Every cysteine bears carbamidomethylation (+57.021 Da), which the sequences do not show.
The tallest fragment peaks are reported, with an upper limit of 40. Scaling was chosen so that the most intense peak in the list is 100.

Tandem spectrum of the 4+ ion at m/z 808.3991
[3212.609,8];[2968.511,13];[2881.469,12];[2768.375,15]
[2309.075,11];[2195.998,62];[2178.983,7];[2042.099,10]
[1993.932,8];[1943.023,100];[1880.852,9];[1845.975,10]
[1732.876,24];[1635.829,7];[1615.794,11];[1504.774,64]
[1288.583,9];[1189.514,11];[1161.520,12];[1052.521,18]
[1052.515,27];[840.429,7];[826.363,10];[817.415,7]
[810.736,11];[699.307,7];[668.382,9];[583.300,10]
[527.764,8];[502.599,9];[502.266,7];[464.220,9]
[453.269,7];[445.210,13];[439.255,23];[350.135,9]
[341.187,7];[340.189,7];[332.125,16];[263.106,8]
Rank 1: [Formyl]-YASICQMHGIVPIVEPEILPDGDHDLKR
Conf.: tentative
Lower-ranked matches: none found
Precursor neutral mass: 3229.567 Da
Marked peaks: 263.11 is b2+; 332.13 is b3-H2O+; 340.19 is internal-PEI; 350.14 is b3+; 439.26 is internal-PIVE; 445.21 is b4-H2O+; 453.27 is internal-PEIL; 502.27 is y13+++; 502.60 is y13+++ 13C; 583.30 is y10++; 668.38 is y5+; 817.42 is y14++; 840.43 is y7+; 1052.52 is y9+; 1161.52 is a10+; 1189.51 is b10+; 1288.58 is b11+; 1504.77 is y13+; 1615.79 is y14-H2O+; 1732.88 is y15+; 1845.98 is y16+; 1943.02 is y17+; 2042.10 is y18+; 2768.38 is y24+; 2881.47 is y25+; 2968.51 is y26+

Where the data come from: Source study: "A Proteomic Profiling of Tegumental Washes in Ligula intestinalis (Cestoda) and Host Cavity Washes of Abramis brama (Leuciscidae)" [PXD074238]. Experimental condition: extract: PBS wash with protease inhibitors. Enzymatic digestion was performed using trypsin. The measurements were made on timsTOF Pro.